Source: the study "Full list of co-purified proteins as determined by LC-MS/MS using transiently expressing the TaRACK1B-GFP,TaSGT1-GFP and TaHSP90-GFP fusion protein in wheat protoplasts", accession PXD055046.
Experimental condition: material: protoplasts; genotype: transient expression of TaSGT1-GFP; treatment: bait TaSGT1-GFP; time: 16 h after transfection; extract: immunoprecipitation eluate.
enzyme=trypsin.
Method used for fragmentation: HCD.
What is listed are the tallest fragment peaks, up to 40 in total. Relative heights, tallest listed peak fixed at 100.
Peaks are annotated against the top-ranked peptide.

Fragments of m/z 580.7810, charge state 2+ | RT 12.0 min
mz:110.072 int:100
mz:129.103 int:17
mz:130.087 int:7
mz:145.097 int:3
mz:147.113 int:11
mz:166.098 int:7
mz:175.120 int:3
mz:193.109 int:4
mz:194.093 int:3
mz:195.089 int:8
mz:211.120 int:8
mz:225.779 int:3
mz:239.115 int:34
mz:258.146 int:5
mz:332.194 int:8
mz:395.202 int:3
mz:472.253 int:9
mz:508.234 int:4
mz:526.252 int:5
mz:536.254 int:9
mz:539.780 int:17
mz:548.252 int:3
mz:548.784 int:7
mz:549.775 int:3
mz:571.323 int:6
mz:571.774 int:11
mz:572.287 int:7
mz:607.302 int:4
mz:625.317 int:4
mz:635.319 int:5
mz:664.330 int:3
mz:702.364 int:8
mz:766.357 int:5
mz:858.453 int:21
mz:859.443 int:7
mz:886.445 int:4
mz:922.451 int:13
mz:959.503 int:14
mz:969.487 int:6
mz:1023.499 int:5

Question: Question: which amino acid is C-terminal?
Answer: The residue is lysine (K).

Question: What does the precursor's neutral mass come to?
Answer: Take the m/z, subtract 1.00728, multiply what remains by 2, and you get 1159.547 Da.

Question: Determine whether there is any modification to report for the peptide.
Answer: The answer is yes: oxidation on M8.

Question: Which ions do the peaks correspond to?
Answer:
immonium H	110.07
y1-H2O	129.10
y1-NH3	130.09
y1	147.11
a2	211.12
b2	239.12
y2-NH3	258.15
y3	332.19
b4	395.20
y5-CH4SO	472.25
b5-H2O	508.23
y5	536.25
prec-CH4SO++	548.78
y6-CH4SO	571.32
prec-H2O++	571.77
b6-H2O	607.30
b6	625.32
y6	635.32
b7-H2O	664.33
y7-CH4SO	702.36
y7	766.36
y9-CH4SO	858.45
y9	922.45
y10-CH4SO	959.50
y10	1023.50

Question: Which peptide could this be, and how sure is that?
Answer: HTGVMVGM[Oxidation]GQK
Conf.: 0.99
Next best: none

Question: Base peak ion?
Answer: You are looking at immonium H at m/z 110.072, which corresponds to the immonium ion of histidine.

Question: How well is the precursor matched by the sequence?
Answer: Theoretical m/z 580.7812; mass error -0.3 ppm.

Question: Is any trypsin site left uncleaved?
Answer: Count: 0.

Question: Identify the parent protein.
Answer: Actin (LOC123181307, A0A3B5XYX6), residues 42 to 52 (shared; other genes: 20).